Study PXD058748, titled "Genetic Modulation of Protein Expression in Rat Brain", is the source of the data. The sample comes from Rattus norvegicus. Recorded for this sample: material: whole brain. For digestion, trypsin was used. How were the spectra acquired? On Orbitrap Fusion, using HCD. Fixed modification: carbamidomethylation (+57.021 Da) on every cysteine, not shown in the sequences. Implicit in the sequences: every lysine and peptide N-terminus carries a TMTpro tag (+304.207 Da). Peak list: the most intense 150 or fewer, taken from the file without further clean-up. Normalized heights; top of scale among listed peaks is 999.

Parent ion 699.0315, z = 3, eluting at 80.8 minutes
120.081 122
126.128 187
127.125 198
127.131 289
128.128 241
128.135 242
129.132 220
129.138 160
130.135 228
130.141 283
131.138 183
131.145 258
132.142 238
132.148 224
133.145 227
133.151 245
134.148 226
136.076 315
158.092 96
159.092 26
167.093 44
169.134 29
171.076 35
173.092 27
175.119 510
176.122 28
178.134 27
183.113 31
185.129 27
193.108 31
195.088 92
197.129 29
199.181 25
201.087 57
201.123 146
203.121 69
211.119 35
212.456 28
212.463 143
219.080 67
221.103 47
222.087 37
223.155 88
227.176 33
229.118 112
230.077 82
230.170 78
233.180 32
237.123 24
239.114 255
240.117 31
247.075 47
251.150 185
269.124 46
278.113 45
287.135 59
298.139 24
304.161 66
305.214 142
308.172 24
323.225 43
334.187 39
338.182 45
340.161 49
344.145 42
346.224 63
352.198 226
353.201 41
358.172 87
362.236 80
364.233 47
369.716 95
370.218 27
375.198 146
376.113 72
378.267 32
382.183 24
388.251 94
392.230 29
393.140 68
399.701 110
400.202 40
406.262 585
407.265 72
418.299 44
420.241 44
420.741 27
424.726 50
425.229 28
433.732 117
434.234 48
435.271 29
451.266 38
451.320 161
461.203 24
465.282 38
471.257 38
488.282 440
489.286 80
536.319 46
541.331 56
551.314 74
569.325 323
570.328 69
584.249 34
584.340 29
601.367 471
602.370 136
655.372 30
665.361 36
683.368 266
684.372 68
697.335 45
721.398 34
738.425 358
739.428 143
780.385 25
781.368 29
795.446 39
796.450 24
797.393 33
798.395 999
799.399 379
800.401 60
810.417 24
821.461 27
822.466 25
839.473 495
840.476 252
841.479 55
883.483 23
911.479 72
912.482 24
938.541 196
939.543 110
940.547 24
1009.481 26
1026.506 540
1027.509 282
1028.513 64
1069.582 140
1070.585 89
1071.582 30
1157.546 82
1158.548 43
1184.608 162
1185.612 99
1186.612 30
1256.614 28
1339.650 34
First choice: TYNDIDMVTHLLAER
Reliability: 0.99
Competing matches: none found
Matched intensity: 87% | Bonds covered: 14 of 14 | Protein match: Trafficking kinesin-binding protein 2 (Trak2, Q8R2H7) | Protein positions: 108-122 | Measured neutral mass: 2094.073 Da
Peak assignments: 126.13 reporter; 127.13 reporter; 127.13 reporter; 128.13 reporter; 128.14 reporter; 129.13 reporter; 129.14 reporter; 130.14 reporter; 130.14 reporter; 131.14 reporter; 131.15 reporter; 132.14 reporter; 132.15 reporter; 133.15 reporter; 133.15 reporter; 134.15 reporter; 136.08 imm(Y); 158.09 y1-NH3; 173.09 int AE-CO; 175.12 y1; 176.12 y1 iso1; 183.11 int VT-H2O; 185.13 int LA; 199.18 int LL-CO; 201.09 int AE; 201.12 int VT; 211.12 int TH-CO; 219.08 int DM-CO; 221.10 int TH-H2O; 223.16 int HL-CO; 227.18 int LL; 229.12 int DI; 230.08 int ND; 239.11 int TH; 240.12 int TH iso1; 247.08 int DM; 251.15 int HL; 278.11 int YN; 287.14 y2-NH3; 304.16 y2; 305.21 tag ion; 334.19 int THL-H2O; 338.18 int VTH; 344.15 int DID; 352.20 int THL; 353.20 int THL iso1; 358.17 y3-NH3; 364.23 int HLL; 369.72 y6++; 370.22 y6++ iso1; 375.20 y3; 378.27 a1; 393.14 int YND; 406.26 b1; 407.27 b1 iso1; 420.24 y7++; 420.74 y7++ iso1; 435.27 int HLLA; 451.27 int VTHL; 465.28 int THLL; 471.26 y4-NH3; 488.28 y4; 489.29 y4 iso1; 541.33 a2; 551.31 b2-H2O; 569.33 b2; 570.33 b2 iso1; 584.34 y5-NH3; 601.37 y5; 602.37 y5 iso1; 655.37 a3; 665.36 b3-H2O; 683.37 b3; 684.37 b3 iso1; 721.40 y6-NH3; 738.43 y6; 739.43 y6 iso1; 780.39 b4-H2O; 781.37 b4-NH3; 798.40 b4; 799.40 b4 iso1; 800.40 b4 iso2; 821.46 y7-H2O; 822.47 y7-H2O iso1; 839.47 y7; 840.48 y7 iso1; 841.48 y7 iso2; 883.48 a5; 911.48 b5; 912.48 b5 iso1; 938.54 y8; 939.54 y8 iso1; 940.55 y8 iso2; 1009.48 b6-NH3; 1026.51 b6; 1027.51 b6 iso1; 1028.51 b6 iso2; 1069.58 y9; 1070.59 y9 iso1; 1071.58 y9 iso2; 1157.55 b7; 1158.55 b7 iso1; 1184.61 y10; 1185.61 y10 iso1; 1186.61 y10 iso2; 1256.61 b8; 1339.65 b9-H2O